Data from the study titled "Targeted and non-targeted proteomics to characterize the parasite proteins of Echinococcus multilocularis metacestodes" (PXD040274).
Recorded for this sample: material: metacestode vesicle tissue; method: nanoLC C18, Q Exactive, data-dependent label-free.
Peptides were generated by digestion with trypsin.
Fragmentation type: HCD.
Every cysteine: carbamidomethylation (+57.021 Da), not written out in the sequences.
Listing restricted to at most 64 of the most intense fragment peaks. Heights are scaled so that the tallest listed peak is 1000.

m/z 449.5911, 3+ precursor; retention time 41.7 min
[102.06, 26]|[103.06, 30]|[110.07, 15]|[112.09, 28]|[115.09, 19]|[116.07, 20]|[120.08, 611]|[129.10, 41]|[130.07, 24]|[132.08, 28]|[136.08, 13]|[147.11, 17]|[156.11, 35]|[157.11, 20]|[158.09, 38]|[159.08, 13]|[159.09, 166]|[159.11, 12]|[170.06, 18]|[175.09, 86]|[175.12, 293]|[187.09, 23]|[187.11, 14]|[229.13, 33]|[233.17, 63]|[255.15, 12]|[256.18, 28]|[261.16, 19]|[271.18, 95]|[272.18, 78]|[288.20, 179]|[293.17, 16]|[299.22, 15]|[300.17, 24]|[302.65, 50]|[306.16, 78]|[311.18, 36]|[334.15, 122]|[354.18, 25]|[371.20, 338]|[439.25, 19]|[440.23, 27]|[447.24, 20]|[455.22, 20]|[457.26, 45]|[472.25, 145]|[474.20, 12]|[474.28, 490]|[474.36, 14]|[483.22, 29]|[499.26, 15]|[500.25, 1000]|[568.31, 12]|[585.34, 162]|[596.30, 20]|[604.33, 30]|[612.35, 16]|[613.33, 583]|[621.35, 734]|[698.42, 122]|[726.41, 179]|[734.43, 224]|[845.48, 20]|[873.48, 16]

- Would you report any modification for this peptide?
  The answer is no.

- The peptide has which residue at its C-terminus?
  R, arginine.

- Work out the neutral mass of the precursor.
  Take the m/z, subtract 1.00728, multiply what remains by 3, and you get 1345.751 Da.

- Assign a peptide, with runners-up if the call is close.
  RVDEILFWIR
Estimated confidence: high, 99%

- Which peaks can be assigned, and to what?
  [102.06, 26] [E immonium]|[103.06, 30] [unknown]|[110.07, 15] [unknown]|[112.09, 28] [R-NH3 immonium]|[115.09, 19] [unknown]|[116.07, 20] [unknown]|[120.08, 611] [b2-NH3²⁺]|[129.10, 41] [unknown]|[130.07, 24] [unknown]|[132.08, 28] [unknown]|[136.08, 13] [unknown]|[147.11, 17] [unknown]|[156.11, 35] [unknown]|[157.11, 20] [y1-H2O]|[158.09, 38] [y1-NH3]|[159.08, 13] [unknown]|[159.09, 166] [W immonium]|[159.11, 12] [unknown]|[170.06, 18] [unknown]|[175.09, 86] [unknown]|[175.12, 293] [y1]|[187.09, 23] [unknown]|[187.11, 14] [unknown]|[229.13, 33] [y3-NH3²⁺]|[233.17, 63] [LF-CO internal]|[255.15, 12] [unknown]|[256.18, 28] [b2]|[261.16, 19] [LF internal]|[271.18, 95] [y2-NH3]|[272.18, 78] [WI-CO internal]|[288.20, 179] [y2]|[293.17, 16] [unknown]|[299.22, 15] [unknown]|[300.17, 24] [WI internal]|[302.65, 50] [unknown]|[306.16, 78] [FW-CO internal]|[311.18, 36] [y4²⁺]|[334.15, 122] [FW internal]|[354.18, 25] [b3-NH3]|[371.20, 338] [b3]|[439.25, 19] [unknown]|[440.23, 27] [unknown]|[447.24, 20] [LFW internal]|[455.22, 20] [unknown]|[457.26, 45] [y3-NH3]|[472.25, 145] [a4]|[474.20, 12] [unknown]|[474.28, 490] [y3]|[474.36, 14] [unknown]|[483.22, 29] [b4-NH3]|[499.26, 15] [unknown]|[500.25, 1000] [b4]|[568.31, 12] [unknown]|[585.34, 162] [a5]|[596.30, 20] [b5-NH3]|[604.33, 30] [y4-NH3]|[612.35, 16] [unknown]|[613.33, 583] [b5]|[621.35, 734] [y4]|[698.42, 122] [a6]|[726.41, 179] [b6]|[734.43, 224] [y5]|[845.48, 20] [unknown]|[873.48, 16] [b7]

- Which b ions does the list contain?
  b2, b3, b4, b5, b6 and b7.